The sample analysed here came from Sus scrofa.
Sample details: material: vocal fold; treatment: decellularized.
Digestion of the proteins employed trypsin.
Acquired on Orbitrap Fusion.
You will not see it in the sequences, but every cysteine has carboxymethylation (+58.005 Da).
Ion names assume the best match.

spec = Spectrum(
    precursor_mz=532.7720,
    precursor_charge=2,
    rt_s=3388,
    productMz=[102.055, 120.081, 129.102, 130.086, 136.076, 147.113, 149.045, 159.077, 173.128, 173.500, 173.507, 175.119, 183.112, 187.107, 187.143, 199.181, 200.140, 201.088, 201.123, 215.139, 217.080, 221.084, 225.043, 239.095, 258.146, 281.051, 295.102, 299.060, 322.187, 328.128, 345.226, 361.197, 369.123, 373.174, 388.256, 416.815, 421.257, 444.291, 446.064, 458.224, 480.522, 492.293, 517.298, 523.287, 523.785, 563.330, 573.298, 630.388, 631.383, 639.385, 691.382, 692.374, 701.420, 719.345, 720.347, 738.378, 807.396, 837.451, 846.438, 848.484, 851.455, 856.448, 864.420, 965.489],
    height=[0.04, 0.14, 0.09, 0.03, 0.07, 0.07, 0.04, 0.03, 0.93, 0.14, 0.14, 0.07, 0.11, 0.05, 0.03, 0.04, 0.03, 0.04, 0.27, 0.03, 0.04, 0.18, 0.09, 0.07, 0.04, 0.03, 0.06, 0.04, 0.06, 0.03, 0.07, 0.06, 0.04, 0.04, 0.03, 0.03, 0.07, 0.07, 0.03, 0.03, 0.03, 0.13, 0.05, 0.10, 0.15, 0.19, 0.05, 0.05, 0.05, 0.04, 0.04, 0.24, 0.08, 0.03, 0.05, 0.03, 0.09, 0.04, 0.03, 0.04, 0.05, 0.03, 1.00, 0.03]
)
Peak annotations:
* 175.119 = y1 +R
* 322.187 = y2 +F
* 421.257 = y3 +V
* 492.293 = y4 +A
* 563.330 = y5 +A
* 692.374 = y6 +E
* 807.396 = y7 +D
* 864.420 = y8 +G
* 201.123 = b2 +SL
* 258.146 = b3 +G
* 373.174 = b4 +D
* 183.112 = b2-H2O
* 173.128 = a2
* 201.088 = internal EA
* 102.055 = imm E
* 120.081 = imm F
Likeliest peptide: SLGDEAAVFR
Certainty: 99%
Modified residues: none
Calculated monoisotopic mass: 1063.5298 Da
Precursor error: -0.4 ppm
Intensity explained: 56%